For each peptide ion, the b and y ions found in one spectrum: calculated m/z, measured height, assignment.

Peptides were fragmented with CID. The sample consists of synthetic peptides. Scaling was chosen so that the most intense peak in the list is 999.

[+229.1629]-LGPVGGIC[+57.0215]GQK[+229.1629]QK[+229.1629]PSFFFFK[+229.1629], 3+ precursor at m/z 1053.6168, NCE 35
343.254	105	b1
376.276	140	y1
400.276	105	b2
482.778	53	y5^2
497.328	18	b3
523.344	158	y2
574.821	18	y7^2
596.397	158	b4
653.418	53	b5
670.413	140	y3
710.440	88	b6
753.450	88	y8^2
763.450	105	b11^2
817.481	210	y4
823.524	123	b7
827.479	140	b12^2
964.549	105	y5
983.555	88	b8
996.108	298	y10^2
1006.108	666	b13^2
1040.576	18	b9
1060.137	35	y11^2
1088.648	228	y12^2
1098.151	123	b15^2
1148.634	999	y7
1168.635	403	b10
1171.685	53	b16^2
1225.205	53	y14^2
1245.219	158	b17^2
1253.716	105	y15^2
1282.227	315	y16^2
1318.753	245	b18^2
1331.761	140	y17^2
1380.287	526	y18^2
1392.287	981	b19^2
1408.798	701	y19^2
1505.892	158	y8
1525.892	70	b11
1633.951	70	y9
1653.951	105	b12

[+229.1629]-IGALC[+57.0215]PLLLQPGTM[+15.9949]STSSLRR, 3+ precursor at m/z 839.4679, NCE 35
744.428	999	b5
806.448	333	y7
954.564	333	b7
1087.575	666	y20^2
1180.733	999	b9
1308.791	333	b10

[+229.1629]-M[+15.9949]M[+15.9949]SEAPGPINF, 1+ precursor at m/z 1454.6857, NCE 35
524.241	26	b2
547.287	51	y5
611.273	38	b3
644.340	435	y6
715.377	154	y7
740.316	307	b4
811.353	999	b5
844.420	51	y8
908.406	26	b6
965.427	115	b7
1078.487	26	y10
1175.564	346	b9
1289.607	384	b10

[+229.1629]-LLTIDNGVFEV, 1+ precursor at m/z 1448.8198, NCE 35
456.338	61	b2
557.386	215	b3
670.470	169	b4
785.497	999	b5
899.540	138	b6
956.561	215	b7
1055.630	461	b8
1202.698	123	b9
1331.741	154	b10

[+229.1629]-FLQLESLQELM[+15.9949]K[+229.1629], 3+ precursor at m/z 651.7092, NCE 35
262.159	30	y2^2
318.701	110	y3^2
376.276	709	y1
377.239	110	b1
383.223	70	y4^2
447.252	110	y5^2
490.323	80	b2
503.794	90	y6^2
523.311	999	y2
547.310	90	y7^2
611.831	30	y8^2
618.381	180	b3
636.395	719	y3
668.373	10	y9^2
731.465	120	b4
732.402	60	y10^2
765.438	310	y4
788.945	50	y11^2
860.508	230	b5
893.496	160	y5
947.540	140	b6
1060.624	260	b7
1188.683	60	b8
1317.725	70	b9
1430.809	20	b10

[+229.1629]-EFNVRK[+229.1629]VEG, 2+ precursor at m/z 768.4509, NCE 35
331.208	60	y4^2
359.213	150	b1
438.250	20	b5^2
458.793	20	y6^2
506.281	70	b2
515.814	30	y7^2
589.348	999	y8^2
616.879	150	b6^2
620.324	150	b3
661.408	220	y4
666.414	320	b7^2
719.393	130	b4
730.935	999	b8^2
817.509	80	y5
875.494	120	b5
916.578	70	y6
1030.621	80	y7
1177.689	160	y8

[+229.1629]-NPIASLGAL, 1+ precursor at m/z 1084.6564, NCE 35
344.213	130	b1
441.266	60	b2
554.350	260	b3
625.387	410	b4
712.419	470	b5
741.451	140	y8
825.503	519	b6
882.525	589	b7
953.562	999	b8

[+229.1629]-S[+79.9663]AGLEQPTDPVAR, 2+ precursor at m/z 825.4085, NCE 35
345.224	10	y3
397.169	30	b1
442.277	999	y4
525.227	20	b3
557.304	20	y5
638.311	60	b4
755.405	220	y7
767.354	440	b5
883.463	140	y8
895.412	200	b6
992.465	10	b7
1012.506	80	y9
1093.513	20	b8
1125.590	20	y10
1182.611	50	y11
1208.540	599	b9
1253.648	70	y12
1404.661	10	b11
1475.698	20	b12